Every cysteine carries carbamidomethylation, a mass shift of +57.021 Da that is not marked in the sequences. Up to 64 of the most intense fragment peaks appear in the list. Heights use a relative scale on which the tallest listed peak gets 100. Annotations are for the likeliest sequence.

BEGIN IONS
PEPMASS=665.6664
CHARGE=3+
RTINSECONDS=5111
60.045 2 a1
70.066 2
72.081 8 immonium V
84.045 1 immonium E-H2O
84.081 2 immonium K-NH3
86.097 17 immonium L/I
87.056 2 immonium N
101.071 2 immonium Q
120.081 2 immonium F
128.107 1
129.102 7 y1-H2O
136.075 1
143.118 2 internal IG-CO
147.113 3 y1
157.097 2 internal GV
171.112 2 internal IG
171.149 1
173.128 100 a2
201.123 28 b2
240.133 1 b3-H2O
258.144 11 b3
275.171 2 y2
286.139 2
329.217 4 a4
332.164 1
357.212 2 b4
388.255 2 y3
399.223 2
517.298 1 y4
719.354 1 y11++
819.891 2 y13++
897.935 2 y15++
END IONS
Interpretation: SIGVSNFREEDLMELQK (confident, 99%)
Modified residues: none; Monoisotopic mass: 1993.9779 Da; Error: -0.3 ppm; Bond coverage: 8 of 16; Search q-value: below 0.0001; Protein: Aldose reductase (CNAG_05521, J9VWX4); Residues: 141-157; Species: Cryptococcus neoformans; Residues the ladder does not order: S1-I2, S5-N6, F7-M13

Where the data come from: The analysed material came from Cryptococcus neoformans VNI. Cleaved with trypsin. Acquisition instrument: Q Exactive HF.